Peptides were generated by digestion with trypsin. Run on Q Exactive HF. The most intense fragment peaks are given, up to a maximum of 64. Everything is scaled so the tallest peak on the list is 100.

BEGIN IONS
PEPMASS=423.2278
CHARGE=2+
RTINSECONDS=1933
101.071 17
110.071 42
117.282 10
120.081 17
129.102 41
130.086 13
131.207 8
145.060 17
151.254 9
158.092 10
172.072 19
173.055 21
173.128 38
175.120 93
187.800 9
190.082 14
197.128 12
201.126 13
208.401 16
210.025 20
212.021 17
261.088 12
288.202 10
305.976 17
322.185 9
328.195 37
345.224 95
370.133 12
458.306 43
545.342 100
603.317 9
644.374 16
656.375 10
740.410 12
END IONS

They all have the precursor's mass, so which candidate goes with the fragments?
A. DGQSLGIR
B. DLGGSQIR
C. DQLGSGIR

A fits best. Ion types: b and y; matched: 6 for A, 2 for B and 3 for C.

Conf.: 0.99
Ion assignments: 175.120 y1 +R, 288.202 y2 +I, 345.224 y3 +G, 458.306 y4 +L, 545.342 y5 +S, 173.055 b2 +DG, 158.092 y1-NH3, 328.195 y3-NH3, 656.375 y6-NH3, 370.133 b4-H2O, 145.060 a2, 101.071 Q immonium